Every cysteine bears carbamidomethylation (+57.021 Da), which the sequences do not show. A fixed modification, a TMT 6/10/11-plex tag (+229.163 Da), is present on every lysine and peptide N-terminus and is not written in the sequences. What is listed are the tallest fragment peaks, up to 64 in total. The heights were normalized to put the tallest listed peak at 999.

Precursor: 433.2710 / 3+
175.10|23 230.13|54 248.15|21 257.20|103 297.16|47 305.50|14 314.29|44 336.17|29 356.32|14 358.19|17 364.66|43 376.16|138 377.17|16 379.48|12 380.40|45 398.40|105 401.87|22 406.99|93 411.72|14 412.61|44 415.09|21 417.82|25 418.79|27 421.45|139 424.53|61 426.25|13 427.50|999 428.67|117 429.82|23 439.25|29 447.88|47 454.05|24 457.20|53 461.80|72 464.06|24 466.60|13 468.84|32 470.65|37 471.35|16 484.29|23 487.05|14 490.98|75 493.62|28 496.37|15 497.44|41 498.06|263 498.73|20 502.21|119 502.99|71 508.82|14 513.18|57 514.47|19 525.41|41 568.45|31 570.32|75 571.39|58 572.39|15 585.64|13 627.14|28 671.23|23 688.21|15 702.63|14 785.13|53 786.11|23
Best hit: QVITNHK (confidence 0.99)
Modifications: only the fixed ones
Molecular formula: C52[13C]8H102N14[15N]2O15
Mass error: -0.6 ppm
Cleavages seen: 6 of 6
Measured neutral mass: 1296.791 Da
Interpreted peaks: 376.16 -> y1; 513.18 -> y2; 257.20 -> y2++; 364.66 -> y4++; 421.45 -> y5++; 470.65 -> y6++; 457.20 -> b2; 570.32 -> b3; 336.17 -> b4++; 427.50 -> parent-H2O+++; 377.17 -> y1 M+1

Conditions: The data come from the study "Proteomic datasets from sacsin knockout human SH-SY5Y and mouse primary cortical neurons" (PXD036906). The material is from Mus musculus. Proteolytic enzyme: trypsin. MS/MS fragmentation: CID. Low-resolution MS/MS; allow 0.5 m/z on fragment masses.